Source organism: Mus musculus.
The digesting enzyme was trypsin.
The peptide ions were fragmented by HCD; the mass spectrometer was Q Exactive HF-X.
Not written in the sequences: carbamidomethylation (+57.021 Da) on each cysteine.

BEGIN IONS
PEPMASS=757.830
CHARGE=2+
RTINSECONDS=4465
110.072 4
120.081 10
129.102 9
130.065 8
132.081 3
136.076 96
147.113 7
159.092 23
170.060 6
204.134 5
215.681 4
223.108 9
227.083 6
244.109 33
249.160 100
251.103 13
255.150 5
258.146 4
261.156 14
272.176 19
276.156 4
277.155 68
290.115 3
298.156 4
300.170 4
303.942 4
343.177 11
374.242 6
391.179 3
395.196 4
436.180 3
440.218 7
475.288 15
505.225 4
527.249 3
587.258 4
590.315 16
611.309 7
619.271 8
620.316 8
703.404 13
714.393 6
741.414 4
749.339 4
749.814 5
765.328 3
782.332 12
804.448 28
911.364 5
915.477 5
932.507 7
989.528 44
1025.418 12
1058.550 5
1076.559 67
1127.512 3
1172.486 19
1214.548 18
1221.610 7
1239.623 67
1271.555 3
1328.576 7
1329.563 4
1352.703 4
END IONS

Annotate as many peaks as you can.
120.08 (imm F), 129.10 (y1-18), 136.08 (imm Y), 147.11 (y1), 159.09 (imm W), 244.11 (b2), 258.15 (y2-18), 276.16 (y2), 343.18 (b3), 391.18 (y3), 505.23 (y4), 587.26 (b5-17), 619.27 (y5), 782.33 (y6), 1025.42 (y8), 1172.49 (y9), 1271.56 (y10), 1328.58 (y11)

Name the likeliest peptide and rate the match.
WGVFNEYNNDEK (99%)
Likely co-fragmented peptide: YLYSGQTLDTLGGK (2+), giving 204.13 (y2), 261.16 (y3), 277.16 (b2), 374.24 (y4), 440.22 (b3), 475.29 (y5), 527.25 (b4), 590.32 (y6), 703.40 (y7), 804.45 (y8), 932.51 (y9), 989.53 (y10), 1076.56 (y11), 1239.62 (y12), 1352.70 (y13)